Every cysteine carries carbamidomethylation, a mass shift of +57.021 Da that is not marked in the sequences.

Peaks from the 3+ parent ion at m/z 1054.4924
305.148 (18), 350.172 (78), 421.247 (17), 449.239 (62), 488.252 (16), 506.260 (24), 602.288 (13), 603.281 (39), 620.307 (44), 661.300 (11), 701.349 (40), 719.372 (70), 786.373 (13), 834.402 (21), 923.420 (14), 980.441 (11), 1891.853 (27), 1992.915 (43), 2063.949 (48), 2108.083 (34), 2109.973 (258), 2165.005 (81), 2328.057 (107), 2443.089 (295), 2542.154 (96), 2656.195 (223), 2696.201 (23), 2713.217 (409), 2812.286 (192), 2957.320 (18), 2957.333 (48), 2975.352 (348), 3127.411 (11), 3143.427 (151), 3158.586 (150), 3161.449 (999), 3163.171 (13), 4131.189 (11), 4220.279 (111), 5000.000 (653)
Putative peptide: SVYVGNVDYTATAQELENHFHGCGSIHR
Chance of being right: 99%
Elemental formula: C136H201N41O45S
Bonds covered: 14 of 27
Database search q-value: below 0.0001
Observed mass: 3160.455 Da
Order taken from the database: S1-V2, A13-E17, N18-F20, G22-R28
Peak annotations: b3 = 350.172 | a4 = 421.247 | b4 = 449.239 | b5-H2O = 488.252 | b5 = 506.260 | b6-H2O = 602.288 | b6-NH3 = 603.281 | b6 = 620.307 | y11²⁺ = 661.300 | b7 = 719.372 | y7 = 786.373 | b8 = 834.402 | y8 = 923.420 | b9-NH3 = 980.441 | y16 = 1891.853 | y17 = 1992.915 | y18 = 2063.949 | y19 = 2165.005 | y20 = 2328.057 | y21 = 2443.089 | y22 = 2542.154 | y23 = 2656.195 | y24-NH3 = 2696.201 | y24 = 2713.217 | y25 = 2812.286 | y26-H2O = 2957.333 | y26 = 2975.352 | prec = 3161.449

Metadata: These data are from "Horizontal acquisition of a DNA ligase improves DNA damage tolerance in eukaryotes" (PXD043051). The sample material stems from Adineta vaga. Conditions of this sample: material: whole animal soluble protein extract. For digestion, trypsin was used. Acquired on timsTOF Pro.